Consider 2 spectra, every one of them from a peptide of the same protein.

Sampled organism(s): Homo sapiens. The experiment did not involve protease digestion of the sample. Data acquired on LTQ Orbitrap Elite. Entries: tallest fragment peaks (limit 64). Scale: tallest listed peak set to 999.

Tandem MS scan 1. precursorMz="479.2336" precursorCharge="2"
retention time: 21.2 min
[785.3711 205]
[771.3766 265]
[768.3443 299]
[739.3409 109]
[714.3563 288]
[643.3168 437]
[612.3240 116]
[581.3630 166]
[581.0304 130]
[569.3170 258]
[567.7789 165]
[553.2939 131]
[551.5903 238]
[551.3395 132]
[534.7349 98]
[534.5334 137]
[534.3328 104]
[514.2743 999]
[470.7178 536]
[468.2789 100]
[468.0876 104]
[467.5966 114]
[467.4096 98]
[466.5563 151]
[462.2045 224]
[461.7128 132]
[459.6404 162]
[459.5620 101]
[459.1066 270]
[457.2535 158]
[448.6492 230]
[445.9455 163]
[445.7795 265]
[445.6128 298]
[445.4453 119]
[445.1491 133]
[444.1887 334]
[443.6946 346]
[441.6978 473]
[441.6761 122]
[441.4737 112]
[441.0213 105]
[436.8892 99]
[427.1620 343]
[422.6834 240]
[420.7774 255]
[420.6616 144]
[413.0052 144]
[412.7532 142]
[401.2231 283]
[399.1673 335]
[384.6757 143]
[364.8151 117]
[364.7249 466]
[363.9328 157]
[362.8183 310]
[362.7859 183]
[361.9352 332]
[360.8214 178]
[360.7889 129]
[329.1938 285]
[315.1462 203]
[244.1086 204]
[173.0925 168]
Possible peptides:
1. WGAEGQRPG (very strong, 99%)
Interpreted peaks:
- 173.09: y(2)
- 244.11: b(2)
- 315.15: b(3)
- 329.19: y(3)
- 384.68: b(7)-17^2
- 444.19: b(4)
- 457.25: y(4)
- 470.72: precursor-17^2
- 514.27: y(5)
- 643.32: y(6)
- 714.36: y(7)
- 768.34: b(7)-17
- 771.38: y(8)
- 785.37: b(7)

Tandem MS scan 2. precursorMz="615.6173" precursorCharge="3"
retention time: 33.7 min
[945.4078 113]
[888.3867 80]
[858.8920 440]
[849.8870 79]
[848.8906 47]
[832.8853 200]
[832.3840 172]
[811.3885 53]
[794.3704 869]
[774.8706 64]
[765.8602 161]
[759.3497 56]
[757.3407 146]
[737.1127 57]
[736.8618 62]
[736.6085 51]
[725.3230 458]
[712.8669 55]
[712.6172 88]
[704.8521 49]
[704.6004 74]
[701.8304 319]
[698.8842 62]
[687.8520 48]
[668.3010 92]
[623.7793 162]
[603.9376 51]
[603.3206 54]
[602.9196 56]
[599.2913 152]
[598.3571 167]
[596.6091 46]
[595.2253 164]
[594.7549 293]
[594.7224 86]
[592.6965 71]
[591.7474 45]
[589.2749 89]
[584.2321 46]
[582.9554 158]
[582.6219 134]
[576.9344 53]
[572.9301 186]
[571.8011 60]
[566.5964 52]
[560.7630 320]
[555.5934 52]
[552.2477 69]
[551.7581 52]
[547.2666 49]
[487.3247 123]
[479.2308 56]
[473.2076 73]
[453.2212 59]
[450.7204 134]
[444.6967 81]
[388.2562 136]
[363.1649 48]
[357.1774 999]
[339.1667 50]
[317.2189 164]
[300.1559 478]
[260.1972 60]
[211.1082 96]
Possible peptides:
1. GAEGQRPGFGYGGRASDY (very strong, 99%)
Interpreted peaks:
- 363.16: y(7)^2
- 444.70: y(8)^2
- 450.72: b(9)^2
- 473.21: y(9)^2
- 479.23: b(10)^2
- 551.76: b(11)-18^2
- 552.25: b(11)-17^2
- 560.76: b(11)^2
- 572.93: y(16)^3
- 589.27: b(12)^2
- 596.61: y(17)^3
- 599.29: b(6)
- 623.78: y(12)^2
- 668.30: y(6)
- 701.83: y(13)^2
- 725.32: y(7)
- 757.34: y(14)-17^2
- 765.86: y(14)^2
- 774.87: b(16)^2
- 794.37: y(15)^2
- 832.38: b(17)^2
- 832.89: b(17)^2 M+1
- 849.89: y(16)-18^2
- 858.89: y(16)^2
- 888.39: y(8)
- 945.41: y(9)

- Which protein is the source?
  Myelin basic protein (MBP, P02686).

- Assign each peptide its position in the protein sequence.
  WGAEGQRPG (250-258), GAEGQRPGFGYGGRASDY (251-268).

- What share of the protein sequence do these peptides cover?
  Sequence coverage: 19/304 residues, 6%.